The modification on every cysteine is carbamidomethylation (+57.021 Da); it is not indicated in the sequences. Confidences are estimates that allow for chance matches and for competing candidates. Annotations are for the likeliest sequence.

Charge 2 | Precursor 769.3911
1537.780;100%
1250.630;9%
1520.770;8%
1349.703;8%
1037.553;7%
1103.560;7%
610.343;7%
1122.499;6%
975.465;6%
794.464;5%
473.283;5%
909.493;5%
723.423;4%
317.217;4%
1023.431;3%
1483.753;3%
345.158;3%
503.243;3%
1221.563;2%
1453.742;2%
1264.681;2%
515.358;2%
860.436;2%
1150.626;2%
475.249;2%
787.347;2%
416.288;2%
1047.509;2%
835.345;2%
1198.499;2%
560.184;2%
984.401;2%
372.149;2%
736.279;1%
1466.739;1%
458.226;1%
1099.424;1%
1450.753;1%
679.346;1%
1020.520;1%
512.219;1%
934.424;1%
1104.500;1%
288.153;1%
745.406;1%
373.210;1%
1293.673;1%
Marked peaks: {"y_3": 317.22, "y_4": 416.29, "y_5": 515.36, "y_7": 745.41, "y_7^2": 373.21, "y_8": 860.44, "y_9": 975.47, "y_10": 1103.56, "y_11": 1250.63, "y_12": 1349.70, "y_13": 1450.75, "b_3": 288.15, "b_9": 1023.43, "b_9^2": 512.22, "b_10": 1122.50, "b_11": 1221.56, "b_10-18": 1104.50, "prec": 1537.78}
Peptide candidates:
1) STVFKDDDDVVIGK [almost certain, 99%]
Mods: none | Formula: C67H108N16O25 | Calculated mass: 1536.7672 Da | Mass error: +0.3 ppm | From protein: Actin-related protein 2/3 complex subunit 2 (ARPC2, O15144) | Neutral mass: 1536.768 Da

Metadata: organism=Homo sapiens. The peptides result from digestion with trypsin. Analysis was carried out on timsTOF Pro. Fragment peaks have been charge-reduced to 1+ wherever their charge could be determined.